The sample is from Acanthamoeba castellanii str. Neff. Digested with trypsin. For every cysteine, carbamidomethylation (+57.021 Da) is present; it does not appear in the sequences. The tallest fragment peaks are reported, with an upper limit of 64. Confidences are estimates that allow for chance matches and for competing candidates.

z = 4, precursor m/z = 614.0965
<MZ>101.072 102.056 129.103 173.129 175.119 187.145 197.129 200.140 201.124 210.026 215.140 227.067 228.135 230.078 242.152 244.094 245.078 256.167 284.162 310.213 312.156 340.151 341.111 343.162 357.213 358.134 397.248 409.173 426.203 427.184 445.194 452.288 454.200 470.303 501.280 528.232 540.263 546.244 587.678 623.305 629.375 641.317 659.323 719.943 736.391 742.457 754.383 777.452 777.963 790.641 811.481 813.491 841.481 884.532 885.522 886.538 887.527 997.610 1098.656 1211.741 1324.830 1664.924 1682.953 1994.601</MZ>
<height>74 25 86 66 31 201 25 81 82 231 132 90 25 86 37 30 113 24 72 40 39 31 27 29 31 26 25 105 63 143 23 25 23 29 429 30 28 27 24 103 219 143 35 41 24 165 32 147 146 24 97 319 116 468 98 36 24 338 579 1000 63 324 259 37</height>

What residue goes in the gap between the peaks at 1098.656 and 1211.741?
Peak-to-peak difference 113.085; matches leucine or isoleucine (L/I), residue mass 113.084.

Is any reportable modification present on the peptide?
None.

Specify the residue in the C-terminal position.
Arginine [R].

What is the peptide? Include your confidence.
EDISLTIQDNILTLAALKPQTR, near certain, 99%

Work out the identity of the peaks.
1211.741: y11; 1098.656: y10; 884.532: y8; 501.280: y4; 997.610: y9; 1664.924: y15-NH3; 813.491: y7; 629.375: y5; 187.145: internal LT-CO; 742.457: y6; 777.452: y14++; 641.317: b6-H2O; 427.184: b4-H2O; 215.140: internal LT; 841.481: y15++; 245.078: b2; 227.067: b2-H2O; 230.078: internal DN; 201.124: internal IS; 200.140: internal NI-CO; 101.072: immonium Q; 173.129: internal IS-CO; 1324.830: y12; 719.943: y13++; 242.152: internal IQ; 659.323: b6; 175.119: y1; 340.151: b3-H2O; 357.213: internal TLAA; 244.094: internal QD; 343.162: internal DNI; 540.263: b5-H2O; 358.134: internal QDN; 102.056: a1; 228.135: internal NI; 197.129: internal LT-H2O; 256.167: internal LAA; 445.194: b4

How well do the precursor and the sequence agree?
Expected m/z 614.0957; deviation +1.3 ppm.

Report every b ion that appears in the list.
b2, b4 and b6.

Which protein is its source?
Hsp20/alpha crystallin superfamily protein (ACA1_209250, L8GZP5), residues 295 to 316.